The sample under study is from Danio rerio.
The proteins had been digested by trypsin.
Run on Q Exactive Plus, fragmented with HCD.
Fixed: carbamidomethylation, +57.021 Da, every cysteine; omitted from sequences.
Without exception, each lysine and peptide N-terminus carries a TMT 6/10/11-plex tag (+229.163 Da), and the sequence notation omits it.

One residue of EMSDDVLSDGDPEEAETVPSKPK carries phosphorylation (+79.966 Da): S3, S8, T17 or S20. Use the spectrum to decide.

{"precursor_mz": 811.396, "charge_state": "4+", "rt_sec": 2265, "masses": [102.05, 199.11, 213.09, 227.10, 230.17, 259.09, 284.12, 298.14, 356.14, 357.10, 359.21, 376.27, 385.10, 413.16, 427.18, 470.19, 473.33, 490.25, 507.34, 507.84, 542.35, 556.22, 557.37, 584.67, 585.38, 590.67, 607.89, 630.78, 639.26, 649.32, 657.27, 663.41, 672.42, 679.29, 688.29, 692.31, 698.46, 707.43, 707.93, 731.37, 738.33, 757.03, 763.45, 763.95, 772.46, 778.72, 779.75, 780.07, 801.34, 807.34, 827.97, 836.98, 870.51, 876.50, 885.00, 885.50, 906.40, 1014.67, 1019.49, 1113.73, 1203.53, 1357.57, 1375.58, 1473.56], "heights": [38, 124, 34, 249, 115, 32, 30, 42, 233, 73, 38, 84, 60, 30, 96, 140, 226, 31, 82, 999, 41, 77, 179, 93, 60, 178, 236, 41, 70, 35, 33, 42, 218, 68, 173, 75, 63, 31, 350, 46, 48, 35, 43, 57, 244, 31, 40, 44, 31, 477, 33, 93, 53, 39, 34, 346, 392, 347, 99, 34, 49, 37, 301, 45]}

For b5 at 807.34, b6 at 906.40 and b7 at 1019.49, S8 gives a match and placement on S3 gives none. With the modification on S8 there is a fit to y9++ at 707.93, y10++ at 772.46 and y12++ at 885.50; with it on T17 there is not. Ion evidence (y5++ at 507.84, y9++ at 707.93 and y5 at 1014.67) fits S8, not S20. The site is S8, and the peptide is written EMSDDVLS[+79.9663]DGDPEEAETVPSKPK.

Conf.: 0.99
Peaks accounted for:
m/z 376.27: y1
m/z 473.33: y2
m/z 1014.67: y5
m/z 507.84: y5++
m/z 1113.73: y6
m/z 557.37: y6++
m/z 607.89: y7++
m/z 672.42: y8++
m/z 707.93: y9++
m/z 772.46: y10++
m/z 836.98: y11++
m/z 885.50: y12++
m/z 590.67: y12+++
m/z 359.21: b1
m/z 490.25: b2
m/z 692.31: b4
m/z 807.34: b5
m/z 906.40: b6
m/z 1019.49: b7
m/z 1473.56: b11
m/z 663.41: y8-H2O++
m/z 763.45: y10-H2O++
m/z 827.97: y11-H2O++
m/z 876.50: y12-H2O++
m/z 1203.53: b9-H3PO4
m/z 1375.58: b11-H3PO4
m/z 199.11: int. PE-CO
m/z 213.09: int. DP
m/z 227.10: int. PE
m/z 259.09: int. EE
m/z 356.14: int. PEE
m/z 427.18: int. PEEA
m/z 542.35: int. PSK
m/z 556.22: int. PEEAE
m/z 657.27: int. PEEAET
m/z 102.05: Imm-E
m/z 230.17: tag ion
m/z 763.95: y10-H2O++ iso1